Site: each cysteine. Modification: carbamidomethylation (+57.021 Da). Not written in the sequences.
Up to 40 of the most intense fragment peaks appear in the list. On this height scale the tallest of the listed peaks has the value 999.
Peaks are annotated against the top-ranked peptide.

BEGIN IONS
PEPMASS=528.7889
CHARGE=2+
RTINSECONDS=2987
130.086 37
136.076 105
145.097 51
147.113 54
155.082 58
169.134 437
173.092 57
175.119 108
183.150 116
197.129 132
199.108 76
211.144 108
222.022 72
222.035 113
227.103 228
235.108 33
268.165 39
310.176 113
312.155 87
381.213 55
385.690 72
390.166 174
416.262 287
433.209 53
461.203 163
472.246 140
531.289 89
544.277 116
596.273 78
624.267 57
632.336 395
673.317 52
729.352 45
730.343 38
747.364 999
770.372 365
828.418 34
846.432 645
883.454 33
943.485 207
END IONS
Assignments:
- 175.119: y1+
- 416.262: y3+
- 531.289: y4+
- 632.336: y5+
- 747.364: y6+
- 846.432: y7+
- 943.485: y8+
- 472.246: y8++
- 211.144: b2+
- 729.352: y6-H2O+
- 730.343: y6-NH3+
- 828.418: y7-H2O+
- 183.150: a2+
- 169.134: int(PV-CO)
- 197.129: int(PV)
- 312.155: int(PVD)
Top hit: LPVDTDLQR
Certainty: secure
PTMs: none
Elemental formula: C45H77N13O16
Monoisotopic mass: 1055.5611 Da
Error: +2.0 ppm
Intensity explained: 63%
Cleavages seen: 7 of 8
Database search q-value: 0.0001
From protein: DUF7148 domain-containing protein (KK1_006555, A0A151U3M4)
Location: 78-86
Species: Cajanus cajan
Precursor neutral mass: 1055.563 Da
Order taken from the database: L7-Q8
Looks chimeric with: ATIPEYAYK, 2+, precursor 528.27. Ions: y1+ 147.113, b2+ 173.092, y2+ 310.176, y3+ 381.213, y4+ 544.277, y5+ 673.317, y6+ 770.372, y7+ 883.454

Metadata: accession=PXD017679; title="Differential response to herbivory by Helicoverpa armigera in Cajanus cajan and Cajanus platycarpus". The sample material stems from Cajanus cajan. Experimental condition: material: leaf. The proteins were cleaved with trypsin. Mass spectrometer: Q Exactive HF.